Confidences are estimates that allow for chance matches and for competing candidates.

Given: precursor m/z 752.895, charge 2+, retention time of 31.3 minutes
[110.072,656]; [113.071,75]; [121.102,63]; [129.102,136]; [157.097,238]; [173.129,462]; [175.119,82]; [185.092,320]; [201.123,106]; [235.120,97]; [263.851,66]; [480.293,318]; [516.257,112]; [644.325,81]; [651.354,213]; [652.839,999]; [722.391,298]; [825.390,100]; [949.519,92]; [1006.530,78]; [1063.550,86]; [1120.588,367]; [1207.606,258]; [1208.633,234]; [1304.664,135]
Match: SLPSGGGGGLAGNPHVK
Confidence: confident
Chemical formula: C64H105N21O21 | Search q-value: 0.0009 | From protein: ALIX V-shaped domain-containing protein (DPMN_056792, A0A9D4HTJ0) | Residues: 196-212 | Neutral mass: 1503.775 Da | Residues the ladder does not order: S1-L2, G8-L10, G12-N13, P14-K17
Interpreted peaks: y15++ 652.839 | Imm-H 110.072 | a2 173.129 | y13 1120.588 | internal-PS 185.092 | y4 480.293 | y7 722.391 | y14 1207.606 | internal-PS-CO 157.097 | y6 651.354 | y1-H2O 129.102 | y15 1304.664 | b2 201.123 | internal-PH 235.120 | y10 949.519 | y12 1063.550 | y15-NH3++ 644.325 | y11 1006.530

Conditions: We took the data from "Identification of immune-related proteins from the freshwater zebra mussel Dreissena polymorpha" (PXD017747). Material from Dreissena polymorpha was analysed. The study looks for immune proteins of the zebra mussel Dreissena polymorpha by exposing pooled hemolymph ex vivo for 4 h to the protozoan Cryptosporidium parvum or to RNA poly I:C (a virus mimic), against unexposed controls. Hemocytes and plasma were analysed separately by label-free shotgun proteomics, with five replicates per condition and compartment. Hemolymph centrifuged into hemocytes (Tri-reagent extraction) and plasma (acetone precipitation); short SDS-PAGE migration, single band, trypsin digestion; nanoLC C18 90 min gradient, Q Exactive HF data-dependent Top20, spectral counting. Enzyme used for proteolysis: trypsin. The data come from Q Exactive HF.